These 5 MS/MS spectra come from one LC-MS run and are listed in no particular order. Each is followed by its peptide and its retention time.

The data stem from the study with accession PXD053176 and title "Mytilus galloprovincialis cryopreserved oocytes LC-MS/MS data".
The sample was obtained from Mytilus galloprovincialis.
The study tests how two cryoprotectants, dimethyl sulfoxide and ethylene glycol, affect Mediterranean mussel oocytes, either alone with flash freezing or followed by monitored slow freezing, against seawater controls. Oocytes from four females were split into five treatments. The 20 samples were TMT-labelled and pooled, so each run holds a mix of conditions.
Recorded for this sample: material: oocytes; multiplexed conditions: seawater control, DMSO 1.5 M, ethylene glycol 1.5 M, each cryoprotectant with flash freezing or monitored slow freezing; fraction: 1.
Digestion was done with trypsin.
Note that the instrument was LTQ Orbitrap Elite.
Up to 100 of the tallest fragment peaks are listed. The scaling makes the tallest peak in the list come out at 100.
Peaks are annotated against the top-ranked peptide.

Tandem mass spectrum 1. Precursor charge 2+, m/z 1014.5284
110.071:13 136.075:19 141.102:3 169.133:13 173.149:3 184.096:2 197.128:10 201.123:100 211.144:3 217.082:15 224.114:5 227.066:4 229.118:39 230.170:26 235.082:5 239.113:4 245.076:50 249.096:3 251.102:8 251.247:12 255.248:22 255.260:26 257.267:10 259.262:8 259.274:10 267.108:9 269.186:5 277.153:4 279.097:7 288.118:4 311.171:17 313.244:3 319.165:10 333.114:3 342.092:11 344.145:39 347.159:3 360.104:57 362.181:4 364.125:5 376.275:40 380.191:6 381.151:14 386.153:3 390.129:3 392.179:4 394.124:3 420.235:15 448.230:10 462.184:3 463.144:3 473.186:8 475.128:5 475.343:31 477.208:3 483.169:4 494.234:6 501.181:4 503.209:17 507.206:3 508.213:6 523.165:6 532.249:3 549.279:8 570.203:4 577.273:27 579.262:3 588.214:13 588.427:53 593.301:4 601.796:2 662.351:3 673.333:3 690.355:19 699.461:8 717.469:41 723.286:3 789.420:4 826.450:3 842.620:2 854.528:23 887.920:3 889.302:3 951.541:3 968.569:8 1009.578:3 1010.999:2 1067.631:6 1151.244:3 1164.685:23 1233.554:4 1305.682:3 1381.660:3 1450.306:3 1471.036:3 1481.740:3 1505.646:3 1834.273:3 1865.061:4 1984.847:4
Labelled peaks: 376.28 is y1, 475.34 is y2, 588.43 is y3, 717.47 is y4, 854.53 is y5, 968.57 is y6, 1067.63 is y7, 1164.69 is y8, 229.12 is b2, 344.15 is b3, 473.19 is b4, 588.21 is b5, 699.46 is y4-H2O, 951.54 is y6-NH3, 570.20 is b5-H2O, 201.12 is a2, 169.13 is int PV-CO, 197.13 is int PV, 211.14 is int LP, 217.08 is int DE-CO, 227.07 is int DE-H2O, 239.11 is int HE-CO, 245.08 is int DE, 249.10 is int HE-H2O, 251.10 is int DY-CO, 267.11 is int HE, 277.15 is int YL, 279.10 is int DY, 311.17 is int PVN, 342.09 is int DED-H2O, 360.10 is int DED, 362.18 is int HEL-H2O, 380.19 is int HEL, 381.15 is int NHE, 392.18 is int DYL, 448.23 is int PVNH, 494.23 is int NHEL, 523.17 is int DEDY, 577.27 is int PVNHE, 690.36 is int PVNHEL, 110.07 is Imm-H, 136.08 is Imm-Y, 230.17 is cleaved tag
Putative peptide: DIDEDYLPVNHELVK(tmt)
Match confidence: 99%
RT (min): 125.9

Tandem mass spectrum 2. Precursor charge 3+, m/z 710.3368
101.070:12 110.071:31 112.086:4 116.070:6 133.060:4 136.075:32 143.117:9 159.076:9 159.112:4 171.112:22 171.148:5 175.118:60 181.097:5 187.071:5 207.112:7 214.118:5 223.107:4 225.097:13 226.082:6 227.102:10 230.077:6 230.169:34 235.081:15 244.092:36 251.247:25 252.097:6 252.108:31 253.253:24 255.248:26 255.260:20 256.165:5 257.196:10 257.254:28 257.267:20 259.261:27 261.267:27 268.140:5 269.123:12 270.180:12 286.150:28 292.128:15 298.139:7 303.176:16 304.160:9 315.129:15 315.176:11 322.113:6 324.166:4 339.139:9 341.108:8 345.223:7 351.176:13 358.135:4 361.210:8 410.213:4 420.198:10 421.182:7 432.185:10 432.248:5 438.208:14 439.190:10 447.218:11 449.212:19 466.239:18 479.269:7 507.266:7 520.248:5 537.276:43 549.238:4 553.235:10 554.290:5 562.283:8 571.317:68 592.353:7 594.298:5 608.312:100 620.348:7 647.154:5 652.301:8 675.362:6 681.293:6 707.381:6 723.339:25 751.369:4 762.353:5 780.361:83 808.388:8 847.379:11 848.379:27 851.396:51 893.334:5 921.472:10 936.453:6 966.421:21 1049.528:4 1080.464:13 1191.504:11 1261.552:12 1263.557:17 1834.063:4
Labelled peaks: 175.12 is y1, 303.18 is y2, 466.24 is y3, 537.28 is y4, 608.31 is y5, 723.34 is y6, 780.36 is y7, 851.40 is y8, 966.42 is y9, 1080.46 is y10, 171.11 is b2, 270.18 is b3, 620.35 is b6, 707.38 is b7, 921.47 is b9, 1049.53 is b10, 286.15 is y2-NH3, 449.21 is y3-NH3, 520.25 is y4-NH3, 762.35 is y7-H2O, 1191.50 is y11-NH3, 143.12 is a2, 592.35 is a6, 159.08 is int DA-CO, 187.07 is int DA, 214.12 is int VN, 225.10 is int HS, 230.08 is int ND, 244.09 is int DQ, 252.11 is int NH, 256.17 is int GVV, 292.13 is int YQ, 315.13 is int AGDA, 324.17 is int HSV, 339.14 is int NHS, 351.18 is int VNH, 358.14 is int DQN, 438.21 is int VNHS, 439.19 is int HSVD, 101.07 is Imm-Q, 110.07 is Imm-H, 112.09 is Imm-R-NH3, 136.08 is Imm-Y
Putative peptide: LGVVNHSVDQNDAGDAAYQR
Match confidence: 99%
RT (min): 72.0

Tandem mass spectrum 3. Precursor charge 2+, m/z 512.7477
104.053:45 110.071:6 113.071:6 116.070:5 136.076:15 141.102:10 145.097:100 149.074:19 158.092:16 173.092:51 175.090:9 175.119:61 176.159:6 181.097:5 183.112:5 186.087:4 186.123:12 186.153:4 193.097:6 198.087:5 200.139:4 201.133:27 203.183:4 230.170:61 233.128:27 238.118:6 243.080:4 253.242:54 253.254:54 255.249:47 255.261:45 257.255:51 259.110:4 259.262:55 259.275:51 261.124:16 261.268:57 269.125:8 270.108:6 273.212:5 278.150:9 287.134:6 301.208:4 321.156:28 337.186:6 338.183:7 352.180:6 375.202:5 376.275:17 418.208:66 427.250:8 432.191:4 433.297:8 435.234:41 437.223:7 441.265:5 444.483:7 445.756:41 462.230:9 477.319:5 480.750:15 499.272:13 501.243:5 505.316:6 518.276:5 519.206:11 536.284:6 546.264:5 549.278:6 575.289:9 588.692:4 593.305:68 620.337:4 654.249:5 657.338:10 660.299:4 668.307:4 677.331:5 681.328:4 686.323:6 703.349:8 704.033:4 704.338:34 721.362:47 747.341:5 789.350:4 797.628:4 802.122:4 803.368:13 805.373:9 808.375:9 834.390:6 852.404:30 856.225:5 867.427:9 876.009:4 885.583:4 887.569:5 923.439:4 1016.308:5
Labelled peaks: 175.12 is y1, 338.18 is y2, 435.23 is y3, 536.28 is y4, 593.31 is y5, 721.36 is y6, 852.40 is y7, 923.44 is y8, 173.09 is b2, 432.19 is b4, 158.09 is y1-NH3, 321.16 is y2-NH3, 418.21 is y3-NH3, 518.28 is y4-H2O, 575.29 is y5-H2O, 703.35 is y6-H2O, 704.34 is y6-NH3, 352.18 is y6-H2O++, 834.39 is y7-H2O, 145.10 is a2, 269.13 is int QGT-H2O, 287.13 is int QGT, 104.05 is Imm-M, 136.08 is Imm-Y
Putative peptide: TAMQGTPYR
Match confidence: 99%
RT (min): 50.2

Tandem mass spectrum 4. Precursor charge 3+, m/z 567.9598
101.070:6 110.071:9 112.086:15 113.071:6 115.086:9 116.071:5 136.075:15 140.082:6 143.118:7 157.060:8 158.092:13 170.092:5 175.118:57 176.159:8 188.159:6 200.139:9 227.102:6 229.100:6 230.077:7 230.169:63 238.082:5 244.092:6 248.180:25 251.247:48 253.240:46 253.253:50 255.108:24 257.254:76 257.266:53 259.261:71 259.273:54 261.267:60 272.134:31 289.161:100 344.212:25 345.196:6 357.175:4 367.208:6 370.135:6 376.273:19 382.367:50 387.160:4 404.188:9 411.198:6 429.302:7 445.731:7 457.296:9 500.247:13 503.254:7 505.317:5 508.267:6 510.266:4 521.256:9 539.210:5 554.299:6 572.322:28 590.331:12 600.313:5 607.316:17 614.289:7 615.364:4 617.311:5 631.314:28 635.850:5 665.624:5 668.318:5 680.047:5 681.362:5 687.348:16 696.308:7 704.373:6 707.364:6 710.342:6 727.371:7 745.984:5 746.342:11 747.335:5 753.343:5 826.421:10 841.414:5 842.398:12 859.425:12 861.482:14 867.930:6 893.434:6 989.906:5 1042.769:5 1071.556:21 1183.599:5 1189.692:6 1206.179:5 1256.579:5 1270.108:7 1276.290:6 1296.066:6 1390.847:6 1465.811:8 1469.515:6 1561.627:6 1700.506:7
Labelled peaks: 175.12 is y1, 289.16 is y2, 404.19 is y3, 503.25 is y4, 631.31 is y5, 746.34 is y6, 859.43 is y7, 508.27 is y8++, 344.21 is b1, 457.30 is b2, 572.32 is b3, 687.35 is b4, 1071.56 is b7, 600.31 is b8++, 707.36 is b10++, 158.09 is y1-NH3, 272.13 is y2-NH3, 387.16 is y3-NH3, 614.29 is y5-NH3, 841.41 is y7-H2O, 842.40 is y7-NH3, 826.42 is b5-NH3, 429.30 is a2, 357.18 is int LDQ, 500.25 is int IDN(deam)R, 101.07 is Imm-Q, 112.09 is Imm-R-NH3, 230.17 is cleaved tag
Putative peptide: (tmt)-NIDN(deam)RLDQVDNR
Match confidence: 99%
RT (min): 77.9

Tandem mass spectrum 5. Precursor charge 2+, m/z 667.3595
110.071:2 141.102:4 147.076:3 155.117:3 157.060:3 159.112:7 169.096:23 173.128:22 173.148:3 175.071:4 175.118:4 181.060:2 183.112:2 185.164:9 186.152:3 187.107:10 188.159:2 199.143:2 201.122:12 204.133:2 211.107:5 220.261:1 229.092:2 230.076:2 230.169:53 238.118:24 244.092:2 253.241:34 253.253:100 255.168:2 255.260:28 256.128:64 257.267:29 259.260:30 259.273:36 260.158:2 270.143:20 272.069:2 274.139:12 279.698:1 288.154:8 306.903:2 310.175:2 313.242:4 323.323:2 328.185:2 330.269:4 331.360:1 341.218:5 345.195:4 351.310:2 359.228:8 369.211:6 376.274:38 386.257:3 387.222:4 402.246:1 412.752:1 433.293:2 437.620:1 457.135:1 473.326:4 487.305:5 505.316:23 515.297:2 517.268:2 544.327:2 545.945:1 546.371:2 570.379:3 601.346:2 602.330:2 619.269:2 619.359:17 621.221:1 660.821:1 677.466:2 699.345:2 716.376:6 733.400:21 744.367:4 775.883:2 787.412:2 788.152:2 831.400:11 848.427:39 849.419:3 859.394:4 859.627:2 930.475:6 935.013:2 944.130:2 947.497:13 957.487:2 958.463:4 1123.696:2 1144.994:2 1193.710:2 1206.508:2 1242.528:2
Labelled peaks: 376.27 is y1, 505.32 is y2, 619.36 is y3, 733.40 is y4, 848.43 is y5, 947.50 is y6, 187.11 is b2, 274.14 is b3, 387.22 is b4, 487.31 is y2-H2O, 601.35 is y3-H2O, 602.33 is y3-NH3, 716.38 is y4-NH3, 831.40 is y5-NH3, 930.48 is y6-NH3, 169.10 is b2-H2O, 256.13 is b3-H2O, 369.21 is b4-H2O, 159.11 is a2, 359.23 is a4, 270.14 is int SSL-H2O, 288.15 is int SSL, 328.19 is int LVD, 230.17 is cleaved tag
Putative peptide: VSSLVDNNEK(tmt)
Match confidence: 99%
RT (min): 69.9